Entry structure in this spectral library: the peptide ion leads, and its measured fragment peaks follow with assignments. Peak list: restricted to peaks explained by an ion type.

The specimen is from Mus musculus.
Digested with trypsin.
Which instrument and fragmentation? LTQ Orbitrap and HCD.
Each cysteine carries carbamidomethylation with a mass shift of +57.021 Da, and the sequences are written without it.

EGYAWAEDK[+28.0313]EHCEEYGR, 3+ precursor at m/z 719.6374
-----
110.071 [100] [Imm-H]
136.076 [999] [Imm-Y]
159.092 [335] [Imm-W]
169.060 [98] [b2-H2O]
175.119 [258] [y1]
187.070 [174] [b2]
286.175 [75] [int. K[+28.0313]E]
332.123 [163] [b3-H2O]
350.136 [159] [b3]
395.203 [201] [y3]
524.244 [157] [y4]
618.275 [539] [y9++]
653.290 [142] [y5]
675.791 [317] [y10++]
731.309 [72] [y11-H2O++]
740.314 [157] [y11++]
766.833 [78] [y12-H2O++]
775.829 [736] [y12++]
813.323 [262] [y6]
868.873 [395] [y13++]
904.384 [309] [y14++]
950.371 [305] [y7]
985.930 [80] [y15++]
1079.431 [291] [y8]
-----
Assignment confidence: 0.90